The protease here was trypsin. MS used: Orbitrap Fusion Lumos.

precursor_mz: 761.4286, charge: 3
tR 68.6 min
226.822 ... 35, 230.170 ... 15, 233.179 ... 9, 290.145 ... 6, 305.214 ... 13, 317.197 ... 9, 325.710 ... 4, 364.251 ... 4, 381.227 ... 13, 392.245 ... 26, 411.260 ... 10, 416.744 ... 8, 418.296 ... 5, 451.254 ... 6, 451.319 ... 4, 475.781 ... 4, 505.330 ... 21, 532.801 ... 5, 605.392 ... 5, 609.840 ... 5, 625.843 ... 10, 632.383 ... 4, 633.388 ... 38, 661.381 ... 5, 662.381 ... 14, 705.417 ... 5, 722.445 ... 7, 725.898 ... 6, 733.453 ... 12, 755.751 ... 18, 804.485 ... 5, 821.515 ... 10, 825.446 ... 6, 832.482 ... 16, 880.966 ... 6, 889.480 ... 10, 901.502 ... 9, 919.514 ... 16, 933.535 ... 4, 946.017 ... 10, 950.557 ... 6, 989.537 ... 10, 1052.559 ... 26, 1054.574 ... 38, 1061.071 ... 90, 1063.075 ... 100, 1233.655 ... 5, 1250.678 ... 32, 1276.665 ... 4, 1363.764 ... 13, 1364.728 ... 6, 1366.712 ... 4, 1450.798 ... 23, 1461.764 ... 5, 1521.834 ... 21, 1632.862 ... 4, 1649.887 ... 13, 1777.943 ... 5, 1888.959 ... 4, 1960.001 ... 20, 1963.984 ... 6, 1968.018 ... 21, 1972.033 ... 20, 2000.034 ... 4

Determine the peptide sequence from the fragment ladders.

Converting the precursor at m/z 761.4286 (3+) to neutral mass gives 2281.264 Da.

Start at 19.018 (water plus a proton) and follow the y series from the C-terminus:
y2 290.145: +271.127 = a gap that may be D + R (this step gives no order)
y3 722.445: +432.300 = K(+304.21)
y4 821.515: +99.070 = V
y5 950.557: +129.042 = E
y7 1250.678: +300.121 = a gap that may be H + Y, or N + W (this step gives no order)
y8 1363.764: +113.086 = L/I
y9 1450.798: +87.034 = S
y10 1521.834: +71.036 = A
y11 1649.887: +128.053 = Q
y12 1777.943: +128.056 = Q
Spacing between the final y ion and MH+: 504.33 = a gap that may be L/I + S, or T + V, after taking off the terminal +304.21 (this step gives no order)

We read the b series from the N-terminus, starting from a proton (1.007):
b1 392.245: +391.238 = S with the terminal +304.21
b2 505.330: +113.085 = L/I
b3 633.388: +128.058 = Q
b5 832.482: +199.094 = a gap that may be A + Q (this step gives no order)
b6 919.514: +87.032 = S
b? 1461.764: +542.250 = an unassigned stretch

Partial sequence: (tmtpro)-SLQQASL<gap 300.121>EVK(tmtpro)<gap 271.127>. I and L are not distinguished.

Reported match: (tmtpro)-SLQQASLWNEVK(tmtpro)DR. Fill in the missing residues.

300.121 Da is WN, whose residues add up to 300.122.
271.127 Da is DR, whose residues add up to 271.128.
The whole peptide comes to 2281.268 Da, against 2281.264 measured.

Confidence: 0.99
Interpreted peaks:
290.145,y2 +DR
722.445,y3 +K(tmtpro)
821.515,y4 +V
411.260,y4++
950.557,y5 +E
475.781,y5++
532.801,y6++ +N
1250.678,y7 +W
625.843,y7++
1363.764,y8 +L
1450.798,y9 +S
725.898,y9++
1521.834,y10 +A
1649.887,y11 +Q
825.446,y11++
1777.943,y12 +Q
889.480,y12++
946.017,y13++ +L
392.245,b1 +(tmtpro)-S
505.330,b2 +L
633.388,b3 +Q
832.482,b5 +QA
919.514,b6 +S
1461.764,b10
1054.574,b13++ +VK(tmtpro)D
705.417,y3-NH3
804.485,y4-NH3
933.535,y5-NH3
1233.655,y7-NH3
1632.862,y11-NH3
880.966,y12-NH3++
901.502,b6-H2O
364.251,a1
605.392,a3
755.751,precursor-NH3+++
305.214,cleaved tag